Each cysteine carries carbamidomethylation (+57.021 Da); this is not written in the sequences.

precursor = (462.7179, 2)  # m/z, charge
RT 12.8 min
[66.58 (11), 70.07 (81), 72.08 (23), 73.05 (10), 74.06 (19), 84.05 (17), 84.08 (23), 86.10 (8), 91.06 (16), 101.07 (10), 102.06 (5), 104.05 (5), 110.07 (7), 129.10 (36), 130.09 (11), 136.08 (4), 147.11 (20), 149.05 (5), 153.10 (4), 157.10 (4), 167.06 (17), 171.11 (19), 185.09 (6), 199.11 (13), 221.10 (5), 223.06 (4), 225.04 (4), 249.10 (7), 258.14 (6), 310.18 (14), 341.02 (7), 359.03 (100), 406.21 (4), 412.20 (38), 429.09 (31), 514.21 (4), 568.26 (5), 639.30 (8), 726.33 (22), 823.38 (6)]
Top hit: TPSAEEYK, 0.99
Modified residues: none; Elemental formula: C40H61N9O16; Theoretical neutral mass: 923.4236 Da; Mass error: -2.6 ppm; Intensity explained: 57%; Backbone bonds with an ion: 6 of 7; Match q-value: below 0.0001; Measured neutral mass: 923.421 Da; Residues the ladder does not order: none
Ions assigned: 70.07 -> imm P, 74.06 -> a1, 84.05 -> imm E-H2O, 84.08 -> imm K-NH3, 102.06 -> imm E, 129.10 -> y1-H2O, 130.09 -> y1-NH3, 136.08 -> imm Y, 147.11 -> y1, 157.10 -> internal PS-CO, 171.11 -> a2, 185.09 -> internal PS, 199.11 -> b2, 258.14 -> a3, 310.18 -> y2, 412.20 -> y7 2+, 514.21 -> internal PSAEE, 568.26 -> y4, 639.30 -> y5, 726.33 -> y6, 823.38 -> y7

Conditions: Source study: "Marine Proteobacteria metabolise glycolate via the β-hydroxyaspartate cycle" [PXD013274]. The sample analysed here came from Paracoccus denitrificans PD1222. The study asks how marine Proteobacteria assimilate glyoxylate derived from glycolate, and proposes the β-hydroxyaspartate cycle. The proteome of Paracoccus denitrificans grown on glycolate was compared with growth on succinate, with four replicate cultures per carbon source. The sample: strain: PD1222; material: cells; time: mid-exponential phase; extract: SDS lysate, tryptic peptides (SP3). The sample was digested using trypsin. Spectra were acquired on Q Exactive.